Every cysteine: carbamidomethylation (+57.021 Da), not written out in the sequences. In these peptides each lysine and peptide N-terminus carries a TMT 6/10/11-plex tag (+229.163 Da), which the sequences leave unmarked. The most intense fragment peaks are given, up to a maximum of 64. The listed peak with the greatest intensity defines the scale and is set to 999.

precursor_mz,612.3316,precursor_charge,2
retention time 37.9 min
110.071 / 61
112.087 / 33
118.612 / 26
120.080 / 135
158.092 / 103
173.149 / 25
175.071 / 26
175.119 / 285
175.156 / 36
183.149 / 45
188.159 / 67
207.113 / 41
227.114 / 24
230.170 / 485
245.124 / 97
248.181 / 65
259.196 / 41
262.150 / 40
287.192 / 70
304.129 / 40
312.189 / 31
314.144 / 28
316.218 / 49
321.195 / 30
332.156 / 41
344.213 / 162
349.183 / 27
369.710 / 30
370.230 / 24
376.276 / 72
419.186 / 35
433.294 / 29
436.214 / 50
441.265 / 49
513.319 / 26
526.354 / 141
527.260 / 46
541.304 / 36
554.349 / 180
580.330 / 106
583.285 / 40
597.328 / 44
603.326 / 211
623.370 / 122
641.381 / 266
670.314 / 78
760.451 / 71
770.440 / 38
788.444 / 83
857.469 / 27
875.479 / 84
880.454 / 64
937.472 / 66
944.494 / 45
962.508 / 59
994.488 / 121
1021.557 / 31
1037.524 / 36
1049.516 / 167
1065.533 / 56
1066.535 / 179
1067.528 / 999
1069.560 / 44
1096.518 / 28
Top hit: GGPISFSSSR
P(correct): 99%
Modified residues: only the fixed ones
Calculated monoisotopic mass: 1222.6509 Da
Precursor error: -1.8 ppm
Explained intensity: 56%
Cleavages seen: 9 of 9
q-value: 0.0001
Observed mass: 1222.649 Da
Annotation:
110.071 / 61 ?
112.087 / 33 imm(R-NH3)
118.612 / 26 ?
120.080 / 135 imm(F)
158.092 / 103 y(1)-NH3
173.149 / 25 ?
175.071 / 26 int. SS
175.119 / 285 y(1)
175.156 / 36 ?
183.149 / 45 ?
188.159 / 67 ?
207.113 / 41 ?
227.114 / 24 ?
230.170 / 485 tag ion
245.124 / 97 y(2)-NH3
248.181 / 65 ?
259.196 / 41 a(1)
262.150 / 40 y(2)
287.192 / 70 b(1)
304.129 / 40 ?
312.189 / 31 ?
314.144 / 28 ?
316.218 / 49 a(2)
321.195 / 30 ?
332.156 / 41 y(3)-NH3
344.213 / 162 b(2)
349.183 / 27 y(3)
369.710 / 30 ?
370.230 / 24 ?
376.276 / 72 ?
419.186 / 35 y(4)-NH3
433.294 / 29 ?
436.214 / 50 y(4)
441.265 / 49 b(3)
513.319 / 26 ?
526.354 / 141 a(4)
527.260 / 46 ?
541.304 / 36 ?
554.349 / 180 b(4)
580.330 / 106 ?
583.285 / 40 y(5)
597.328 / 44 ?
603.326 / 211 precursor-H2O(2+)
623.370 / 122 b(5)-H2O
641.381 / 266 b(5)
670.314 / 78 y(6)
760.451 / 71 a(6)
770.440 / 38 b(6)-H2O
788.444 / 83 b(6)
857.469 / 27 b(7)-H2O
875.479 / 84 b(7)
880.454 / 64 y(8)
937.472 / 66 y(9)
944.494 / 45 b(8)-H2O
962.508 / 59 b(8)
994.488 / 121 ?
1021.557 / 31 ?
1037.524 / 36 ?
1049.516 / 167 ?
1065.533 / 56 ?
1066.535 / 179 ?
1067.528 / 999 ?
1069.560 / 44 ?
1096.518 / 28 ?

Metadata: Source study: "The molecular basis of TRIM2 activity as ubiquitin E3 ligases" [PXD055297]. Species listed for the study: Homo sapiens and Mus musculus. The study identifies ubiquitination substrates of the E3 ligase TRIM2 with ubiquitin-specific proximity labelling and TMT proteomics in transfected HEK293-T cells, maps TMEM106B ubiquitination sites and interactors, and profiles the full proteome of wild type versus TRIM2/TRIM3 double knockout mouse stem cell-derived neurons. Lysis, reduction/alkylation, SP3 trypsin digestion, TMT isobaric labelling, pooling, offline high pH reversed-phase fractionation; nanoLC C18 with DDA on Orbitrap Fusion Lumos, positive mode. Recorded for this sample: method: TMT isobaric labelling, high pH reversed-phase fractionation, nanoLC-MS/MS DDA; fraction: fraction 11. Protein cleavage by trypsin. MS2 fragmentation method: HCD.